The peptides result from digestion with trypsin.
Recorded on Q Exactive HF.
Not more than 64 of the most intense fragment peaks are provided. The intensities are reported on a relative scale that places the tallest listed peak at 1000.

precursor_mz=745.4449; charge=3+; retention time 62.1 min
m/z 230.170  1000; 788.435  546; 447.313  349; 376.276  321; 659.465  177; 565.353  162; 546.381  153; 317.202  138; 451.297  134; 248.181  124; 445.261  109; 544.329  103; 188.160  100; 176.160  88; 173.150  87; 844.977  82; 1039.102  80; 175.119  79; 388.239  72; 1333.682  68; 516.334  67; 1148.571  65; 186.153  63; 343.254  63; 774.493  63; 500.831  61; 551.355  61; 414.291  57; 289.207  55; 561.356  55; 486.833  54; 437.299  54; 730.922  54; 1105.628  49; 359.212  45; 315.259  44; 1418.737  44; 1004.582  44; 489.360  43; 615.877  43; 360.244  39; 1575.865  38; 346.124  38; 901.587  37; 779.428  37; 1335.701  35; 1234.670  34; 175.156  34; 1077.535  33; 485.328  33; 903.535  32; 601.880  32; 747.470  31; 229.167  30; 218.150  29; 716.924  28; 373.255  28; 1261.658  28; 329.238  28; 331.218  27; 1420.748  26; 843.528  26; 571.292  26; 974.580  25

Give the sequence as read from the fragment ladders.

The precursor at m/z 745.4449, charge 3+, has a neutral mass of 2233.313 Da.

The y series goes from the C-terminus, and its starting value is water plus a proton (19.018):
y1 376.276: +357.258 = K(+229.16)
y2 447.313: +71.037 = A
y3 546.381: +99.068 = V
y4 659.465: +113.084 = L/I
y5 774.493: +115.028 = D
y6 903.535: +129.042 = E
y7 1004.582: +101.047 = T
y8 1105.628: +101.046 = T
y9 1234.670: +129.042 = E
From the last y ion to the intact peptide (MH+): 999.65 = a stretch of undetermined residues

b series, read from the N-terminus, starting from a proton (1.007):
b1 317.202: +316.195 = S with the terminal +229.16
b2 388.239: +71.037 = A
b3 445.261: +57.022 = G
b4 544.329: +99.068 = V
b5 901.587: +357.258 = K(+229.16)
b ion 1575.865: +674.278 = a stretch of undetermined residues

The complement of y 1234.670 lies 99.07 from b 901.587: V

Sequence matched: [TMT6plex]-SAGVK[TMT6plex]VETTEDLVAK[TMT6plex] (theoretical mass 2233.314 Da). The steps do not tell L from I, so the letters chosen there are not shown by the ladders.

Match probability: 99%
Labelled peaks: y1 376.28, y2 447.31, y3 546.38, y4 659.47, y5 774.49, y6 903.54, y7 1004.58, y8 1105.63, y9 1234.67, b1 317.20, b2 388.24, b3 445.26, b4 544.33, b5 901.59, b5(2+) 451.30, b6(2+) 500.83, b7(2+) 565.35, b8(2+) 615.88, b10(2+) 730.92, b11 1575.87, b11(2+) 788.44, b12(2+) 844.98, b11-H2O(2+) 779.43, a1 289.21, a2 360.24, a4 516.33, internal TED 346.12, whole tag 230.17